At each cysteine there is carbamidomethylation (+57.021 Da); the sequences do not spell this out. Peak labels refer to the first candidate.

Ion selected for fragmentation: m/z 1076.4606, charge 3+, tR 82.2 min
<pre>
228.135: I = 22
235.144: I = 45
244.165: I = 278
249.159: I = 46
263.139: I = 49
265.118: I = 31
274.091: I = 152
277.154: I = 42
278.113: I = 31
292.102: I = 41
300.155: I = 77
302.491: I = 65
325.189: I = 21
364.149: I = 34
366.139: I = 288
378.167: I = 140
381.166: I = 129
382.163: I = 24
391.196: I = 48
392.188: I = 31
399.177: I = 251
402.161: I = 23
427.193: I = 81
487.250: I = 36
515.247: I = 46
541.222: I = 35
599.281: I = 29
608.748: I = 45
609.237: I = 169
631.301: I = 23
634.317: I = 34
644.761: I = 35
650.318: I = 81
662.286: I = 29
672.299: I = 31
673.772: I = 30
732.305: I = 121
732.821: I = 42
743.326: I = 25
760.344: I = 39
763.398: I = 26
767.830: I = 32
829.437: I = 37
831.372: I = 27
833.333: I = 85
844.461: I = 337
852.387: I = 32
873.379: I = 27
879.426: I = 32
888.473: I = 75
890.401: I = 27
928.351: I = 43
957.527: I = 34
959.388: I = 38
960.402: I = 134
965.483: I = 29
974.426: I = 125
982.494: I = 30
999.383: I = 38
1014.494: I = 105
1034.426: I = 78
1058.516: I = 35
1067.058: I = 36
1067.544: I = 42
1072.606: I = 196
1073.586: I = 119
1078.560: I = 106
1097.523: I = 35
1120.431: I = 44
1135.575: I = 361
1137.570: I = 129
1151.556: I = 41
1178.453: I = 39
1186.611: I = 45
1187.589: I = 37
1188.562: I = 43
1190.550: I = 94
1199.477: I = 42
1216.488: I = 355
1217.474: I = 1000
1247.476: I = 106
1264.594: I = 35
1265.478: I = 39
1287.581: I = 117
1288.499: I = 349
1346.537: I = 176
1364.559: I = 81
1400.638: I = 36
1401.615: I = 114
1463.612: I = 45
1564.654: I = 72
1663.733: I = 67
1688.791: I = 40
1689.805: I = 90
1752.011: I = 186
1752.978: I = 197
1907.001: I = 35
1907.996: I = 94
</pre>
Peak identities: 427.193 is y(4), 960.402 is y(9), 1120.431 is y(10) +C, 1217.474 is y(11) +P, 609.237 is y(11)++, 1288.499 is y(12) +A, 644.761 is y(12)++, 1401.615 is y(13) +I, 1564.654 is y(14) +Y, 263.139 is b(2) +VY, 378.167 is b(3) +D, 541.222 is b(4) +Y, 833.333 is b(6) +YE, 1178.453 is b(9) +TDE, 1265.478 is b(10) +S, 1364.559 is b(11) +V, 1463.612 is b(12) +V, 1663.733 is b(14) +AE, 1199.477 is y(11)-H2O, 1247.476 is b(10)-H2O, 1346.537 is b(11)-H2O, 235.144 is a(2), 300.155 is internal-VAE, 364.149 is internal-AEY
Top candidate: VYDYYETDESVVAEYIAPCSTDTEHGN[+0.9840]V (good, 95%)
Mods: deamidation on N27 | Chemical formula: C140H199N31O55S | Calculated mass: 3226.3449 Da | Explained intensity: 34% | Protein match: Pregnancy zone protein (PZP, P20742) | Taxon: Homo sapiens | Observed mass: 3226.360 Da | Stretches of unproven order: V1-Y2, Y5-E6, T7-E9, A13-E14, S20-E24, H25-V28

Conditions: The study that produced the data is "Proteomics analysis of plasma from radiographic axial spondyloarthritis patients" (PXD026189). The sample material stems from Homo sapiens. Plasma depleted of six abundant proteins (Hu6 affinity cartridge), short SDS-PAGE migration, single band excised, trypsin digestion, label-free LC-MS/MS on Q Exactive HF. Conditions of this sample: material: depleted plasma; treatment: adalimumab; clinical group: axial spondyloarthritis, responder. The proteins were cleaved with trypsin. The data come from Q Exactive HF.